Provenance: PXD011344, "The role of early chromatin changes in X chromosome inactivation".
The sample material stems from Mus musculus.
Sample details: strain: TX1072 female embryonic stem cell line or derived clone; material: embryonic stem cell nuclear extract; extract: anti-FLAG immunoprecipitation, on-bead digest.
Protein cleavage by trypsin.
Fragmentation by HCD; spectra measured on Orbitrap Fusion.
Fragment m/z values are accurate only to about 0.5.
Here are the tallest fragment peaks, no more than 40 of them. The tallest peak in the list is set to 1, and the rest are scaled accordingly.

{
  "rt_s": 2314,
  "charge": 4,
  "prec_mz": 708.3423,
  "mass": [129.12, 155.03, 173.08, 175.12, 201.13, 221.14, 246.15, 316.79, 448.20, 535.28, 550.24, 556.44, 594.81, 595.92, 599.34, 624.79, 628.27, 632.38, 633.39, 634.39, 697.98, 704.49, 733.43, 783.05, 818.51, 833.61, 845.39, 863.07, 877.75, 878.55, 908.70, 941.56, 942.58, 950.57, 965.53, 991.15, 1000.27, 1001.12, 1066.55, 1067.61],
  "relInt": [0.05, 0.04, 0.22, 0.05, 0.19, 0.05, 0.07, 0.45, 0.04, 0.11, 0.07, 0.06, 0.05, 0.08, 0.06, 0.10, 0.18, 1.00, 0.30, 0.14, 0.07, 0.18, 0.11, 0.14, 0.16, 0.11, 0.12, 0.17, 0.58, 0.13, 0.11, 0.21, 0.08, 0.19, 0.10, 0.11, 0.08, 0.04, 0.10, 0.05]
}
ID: AEPPSLSGESHDSKQDVTFSVPSSSVR
Confidence in the match: high, 99%
PTMs: none
Chemical formula: C119H188N34O46
Error: -0.6 ppm
Neutral mass: 2829.340 Da
Peaks accounted for: 632.38 -> y6, 877.75 -> y25³⁺, 316.79 -> y6²⁺, 633.39 -> y6 iso1, 173.08 -> a2, 201.13 -> b2, 818.51 -> y8, 845.39 -> y24³⁺, 535.28 -> y5, 833.61 -> b16²⁺, 965.53 -> y9, 1066.55 -> y10, 1067.61 -> y10 iso1, 175.12 -> y1, 448.20 -> y4